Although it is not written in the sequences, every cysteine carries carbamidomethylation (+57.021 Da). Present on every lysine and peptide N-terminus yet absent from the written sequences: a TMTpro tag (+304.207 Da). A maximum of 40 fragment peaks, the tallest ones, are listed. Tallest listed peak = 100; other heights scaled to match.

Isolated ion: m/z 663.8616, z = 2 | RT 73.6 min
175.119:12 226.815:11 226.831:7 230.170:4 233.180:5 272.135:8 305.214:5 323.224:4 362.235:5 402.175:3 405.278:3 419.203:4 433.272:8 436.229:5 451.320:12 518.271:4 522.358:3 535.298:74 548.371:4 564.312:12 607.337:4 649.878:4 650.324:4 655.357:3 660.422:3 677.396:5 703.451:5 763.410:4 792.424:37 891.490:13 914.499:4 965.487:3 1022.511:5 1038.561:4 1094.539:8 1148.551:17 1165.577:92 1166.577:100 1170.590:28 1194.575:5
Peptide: GAMLDVFNR - 99%
Mods: only the fixed ones
Chemical formula: C52[13C]7H96N14[15N]2O16S
Cleavages seen: 8 of 8
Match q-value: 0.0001
Residues whose order the peaks leave open: none
Identified fragments: y1+ at 175.119, y2-NH3+ at 272.135, whole tag at 305.214, b1+ at 362.235, a2+ at 405.278, y3-NH3+ at 419.203, b2+ at 433.272, y3+ at 436.229, y4-NH3+ at 518.271, y4+ at 535.298, b3+ at 564.312, y5+ at 650.324, b4+ at 677.396, y6+ at 763.410, b5+ at 792.424, b6+ at 891.490, y8+ at 965.487, b7+ at 1038.561

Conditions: For digestion, trypsin was used. MS instrument: Orbitrap Fusion Lumos.